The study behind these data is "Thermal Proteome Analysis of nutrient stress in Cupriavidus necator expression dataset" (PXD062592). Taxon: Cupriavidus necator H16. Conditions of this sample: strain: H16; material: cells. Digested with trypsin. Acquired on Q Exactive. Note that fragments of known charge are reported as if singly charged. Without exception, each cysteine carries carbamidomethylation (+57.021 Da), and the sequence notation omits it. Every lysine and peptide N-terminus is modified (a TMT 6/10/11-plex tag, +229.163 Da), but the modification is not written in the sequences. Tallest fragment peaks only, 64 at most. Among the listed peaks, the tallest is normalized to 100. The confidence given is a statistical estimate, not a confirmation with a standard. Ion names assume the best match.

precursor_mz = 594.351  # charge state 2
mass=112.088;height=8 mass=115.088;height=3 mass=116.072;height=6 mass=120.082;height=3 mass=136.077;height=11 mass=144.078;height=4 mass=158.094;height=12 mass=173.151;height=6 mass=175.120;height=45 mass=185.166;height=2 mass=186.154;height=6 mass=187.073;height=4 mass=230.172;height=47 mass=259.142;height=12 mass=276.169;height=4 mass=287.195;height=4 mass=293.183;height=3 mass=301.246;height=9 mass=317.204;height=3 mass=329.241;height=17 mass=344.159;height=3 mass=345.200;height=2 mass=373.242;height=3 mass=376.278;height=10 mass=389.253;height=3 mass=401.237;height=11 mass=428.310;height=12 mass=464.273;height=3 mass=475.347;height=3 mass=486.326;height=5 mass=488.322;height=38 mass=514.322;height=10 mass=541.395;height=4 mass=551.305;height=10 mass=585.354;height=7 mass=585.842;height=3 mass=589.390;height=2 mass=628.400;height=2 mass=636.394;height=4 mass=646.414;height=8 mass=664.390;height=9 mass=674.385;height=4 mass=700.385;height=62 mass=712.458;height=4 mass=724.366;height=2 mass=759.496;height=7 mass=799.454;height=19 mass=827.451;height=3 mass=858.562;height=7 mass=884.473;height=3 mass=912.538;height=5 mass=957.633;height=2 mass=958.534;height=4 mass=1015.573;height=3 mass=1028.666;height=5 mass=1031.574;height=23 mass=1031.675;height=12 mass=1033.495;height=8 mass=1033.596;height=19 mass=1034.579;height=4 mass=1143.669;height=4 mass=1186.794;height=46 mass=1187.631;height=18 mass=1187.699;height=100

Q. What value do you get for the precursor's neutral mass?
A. 1186.687 Da, calculated as (m/z − 1.00728) × 2.

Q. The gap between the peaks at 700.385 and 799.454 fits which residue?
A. Delta = 99.069; match: valine (V) (residue mass 99.068).

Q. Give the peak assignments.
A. 175.120: y1 +R, 276.169: y2 +T, 389.253: y3 +I, 488.322: y4 +V, 674.385: y6 +AD, 287.195: b1 +G, 401.237: b2 +N, 514.322: b3 +I, 585.354: b4 +A, 700.385: b5 +D, 799.454: b6 +V, 912.538: b7 +I, 158.094: y1-17, 259.142: y2-17, 373.242: a2, 486.326: a3, 585.842: p-17(2+), 1187.699: p, 112.088: Imm-R-17, 230.172: cleaved tag

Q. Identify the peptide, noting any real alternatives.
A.
- GNIADVITR | 99%

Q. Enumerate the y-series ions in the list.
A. y1, y2, y3, y4 and y6.

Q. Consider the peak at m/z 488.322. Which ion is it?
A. It is y4 at m/z 488.322: the last 4 residues (VITR), charge 1+.

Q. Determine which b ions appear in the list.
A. b1, b2, b3, b4, b5, b6 and b7.

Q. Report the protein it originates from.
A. Protein-export protein SecB (secB, Q0KET5), residues 116 to 124.